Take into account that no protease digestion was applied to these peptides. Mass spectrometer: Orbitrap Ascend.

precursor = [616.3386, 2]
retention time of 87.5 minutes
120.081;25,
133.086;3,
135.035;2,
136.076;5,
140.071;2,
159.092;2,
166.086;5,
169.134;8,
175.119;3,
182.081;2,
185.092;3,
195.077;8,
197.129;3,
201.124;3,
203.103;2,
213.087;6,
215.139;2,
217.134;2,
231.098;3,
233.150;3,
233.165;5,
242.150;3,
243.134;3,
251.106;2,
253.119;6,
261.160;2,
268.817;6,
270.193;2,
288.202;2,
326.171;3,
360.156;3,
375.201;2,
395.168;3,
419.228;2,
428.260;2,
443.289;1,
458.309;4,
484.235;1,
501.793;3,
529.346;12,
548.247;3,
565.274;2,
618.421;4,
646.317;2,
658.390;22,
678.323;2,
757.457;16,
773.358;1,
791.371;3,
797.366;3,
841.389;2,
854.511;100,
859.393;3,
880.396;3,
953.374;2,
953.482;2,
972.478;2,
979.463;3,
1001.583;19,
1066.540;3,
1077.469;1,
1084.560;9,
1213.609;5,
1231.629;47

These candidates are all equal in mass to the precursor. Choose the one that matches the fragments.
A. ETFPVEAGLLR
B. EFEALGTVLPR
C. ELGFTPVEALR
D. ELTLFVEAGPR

Final answer: A, ETFPVEAGLLR. In terms of matched b and y ions, the counts are 9 for A, 1 for B, 3 for C and 2 for D.

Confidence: 99%
Assignments: imm. F = 120.081 | internal-PV-CO = 169.134 | y1 = 175.119 | internal-PV = 197.129 | a2 = 203.103 | b2-H2O = 213.087 | b2 = 231.098 | internal-AGL = 242.150 | y2-H2O = 270.193 | y2 = 288.202 | internal-PVE = 326.171 | b3-H2O = 360.156 | y4 = 458.309 | y5 = 529.346 | y6 = 658.390 | y7 = 757.457 | y8 = 854.511 | y9 = 1001.583